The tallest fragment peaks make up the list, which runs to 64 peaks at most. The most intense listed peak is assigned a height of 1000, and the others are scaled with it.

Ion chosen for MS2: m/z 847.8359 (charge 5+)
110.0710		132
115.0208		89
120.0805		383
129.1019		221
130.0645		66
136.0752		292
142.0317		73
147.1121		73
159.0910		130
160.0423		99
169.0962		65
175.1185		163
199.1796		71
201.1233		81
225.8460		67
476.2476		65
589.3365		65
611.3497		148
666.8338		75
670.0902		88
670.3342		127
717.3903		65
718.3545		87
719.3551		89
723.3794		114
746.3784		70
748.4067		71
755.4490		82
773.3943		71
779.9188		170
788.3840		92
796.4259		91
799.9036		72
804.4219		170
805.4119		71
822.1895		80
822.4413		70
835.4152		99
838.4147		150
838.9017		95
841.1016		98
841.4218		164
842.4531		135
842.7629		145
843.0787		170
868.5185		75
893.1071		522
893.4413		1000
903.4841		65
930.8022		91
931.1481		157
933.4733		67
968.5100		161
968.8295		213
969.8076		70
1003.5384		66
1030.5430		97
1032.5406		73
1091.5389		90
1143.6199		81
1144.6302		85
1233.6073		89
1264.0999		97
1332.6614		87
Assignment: LKEGLVEGEDYVLLPAAAWHYLVSWYGLEHGQPPIER (confidence 0.60)
Assigned peaks: {"175.1185": "y1", "611.3497": "y5", "796.4259": "y7", "933.4733": "y8", "893.1071": "y23^3", "930.8022": "y24^3", "968.5100": "y25^3", "1233.6073": "b11", "1332.6614": "b12", "666.8338": "b12^2", "723.3794": "b13^2", "779.9188": "b14^2", "110.0710": "imm(H)", "136.0752": "imm(Y)", "159.0910": "imm(W)", "893.4413": "y23^3 13C"}

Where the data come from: The origin of the sample is Homo sapiens. Conditions of this sample: strain: Expi293F; material: purified recombinant PBAF complex bound to acetylated nucleosome; treatment: DSS cross-linking with ADP-BeF3. The proteins were cleaved with trypsin. Instrument: Q Exactive (fragmentation by HCD).